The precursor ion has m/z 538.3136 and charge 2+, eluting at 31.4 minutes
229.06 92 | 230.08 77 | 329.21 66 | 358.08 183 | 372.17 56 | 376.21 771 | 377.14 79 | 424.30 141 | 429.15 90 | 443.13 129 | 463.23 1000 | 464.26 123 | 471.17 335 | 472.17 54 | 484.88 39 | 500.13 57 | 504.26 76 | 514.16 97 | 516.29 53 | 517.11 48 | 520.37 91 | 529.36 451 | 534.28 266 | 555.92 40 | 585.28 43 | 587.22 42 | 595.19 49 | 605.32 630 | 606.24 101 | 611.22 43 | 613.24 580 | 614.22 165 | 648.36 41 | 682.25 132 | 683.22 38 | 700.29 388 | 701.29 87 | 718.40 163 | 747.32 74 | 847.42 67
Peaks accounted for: 376.21 y1 +K(tmt); 463.23 y2 +S; 534.28 y3 +A; 605.32 y4 +A; 718.40 y5 +I; 847.42 y6 +E; 424.30 y6 2+; 229.06 b2 +VE; 358.08 b3 +E; 471.17 b4 +I; 613.24 b6 +AA; 700.29 b7 +S; 516.29 y3-H2O; 587.22 y4-H2O; 595.19 b6-H2O; 682.25 b7-H2O; 585.28 a6; 529.36 precursor-H2O 2+; 377.14 y1 isotope; 464.26 y2 isotope; 472.17 b4 isotope; 606.24 y4 isotope; 614.22 b6 isotope; 683.22 b7-H2O isotope; 701.29 b7 isotope
What it could be: {"VEEIAASK(tmt)": "secure"}
Mods: a TMT 6/10/11-plex tag on K8
Monoisotopic mass: 1074.6124 Da
Share of listed intensity explained: 85%
Bonds covered: 6 of 7
From protein: Large ribosomal subunit protein eL20 (RPL18A, Q02543)
Location: 129-136
Protein's organism: Homo sapiens
Neutral mass: 1074.613 Da
Order taken from the database: V1-E2

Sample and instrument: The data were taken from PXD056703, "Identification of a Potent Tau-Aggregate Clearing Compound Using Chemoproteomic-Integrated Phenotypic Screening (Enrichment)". Sample: Homo sapiens. Conditions of this sample: strain: SH-SY5Y; material: cell lysate; extract: streptavidin enrichment of probe-labelled proteins. Proteins were subjected to digestion with trypsin. The peptide ions were fragmented by CID; the mass spectrometer was Orbitrap Fusion Lumos. The fragment scans are low resolution (about ±0.5 m/z).